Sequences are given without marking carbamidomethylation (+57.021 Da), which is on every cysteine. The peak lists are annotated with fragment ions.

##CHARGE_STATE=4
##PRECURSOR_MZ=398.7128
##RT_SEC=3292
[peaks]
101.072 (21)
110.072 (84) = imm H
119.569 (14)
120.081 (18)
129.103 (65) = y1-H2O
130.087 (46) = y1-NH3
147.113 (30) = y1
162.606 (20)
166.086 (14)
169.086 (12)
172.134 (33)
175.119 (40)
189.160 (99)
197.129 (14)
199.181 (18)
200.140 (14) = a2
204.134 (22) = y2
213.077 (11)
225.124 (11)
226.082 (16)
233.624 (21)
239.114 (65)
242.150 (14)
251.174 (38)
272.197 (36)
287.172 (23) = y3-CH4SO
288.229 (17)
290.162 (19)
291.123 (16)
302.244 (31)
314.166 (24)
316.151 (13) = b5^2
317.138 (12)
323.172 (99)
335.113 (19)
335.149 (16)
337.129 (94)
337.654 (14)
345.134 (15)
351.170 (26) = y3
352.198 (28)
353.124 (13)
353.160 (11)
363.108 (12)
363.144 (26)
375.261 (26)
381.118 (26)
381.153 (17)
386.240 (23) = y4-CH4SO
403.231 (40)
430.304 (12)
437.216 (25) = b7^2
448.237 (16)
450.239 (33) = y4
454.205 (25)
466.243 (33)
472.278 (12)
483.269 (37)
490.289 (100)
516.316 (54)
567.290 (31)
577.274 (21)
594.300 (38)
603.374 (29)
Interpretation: NLHHELELGVVM(+15.99)GK
Confidence: highly likely, 90%
Runners-up: none close
From protein: Oxaloacetate tautomerase FAHD1, mitochondrial (FAHD1, Q6P587)
Position in protein: 64-77
Protein's organism: Homo sapiens
Order taken from the database: N1-E5, L6-E7, L8-V10
Likely co-fragmented peptide: THSQLLIIDR/3 at m/z 399.23, with 175.119 -> y1; 239.114 -> b2; 403.231 -> y3; 454.205 -> b4; 516.316 -> y4; 567.290 -> b5

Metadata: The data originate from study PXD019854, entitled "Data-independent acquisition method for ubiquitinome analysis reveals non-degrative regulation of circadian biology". The analysed material came from Homo sapiens. The proteins were cleaved with trypsin. How were the spectra acquired? On Q Exactive, using HCD.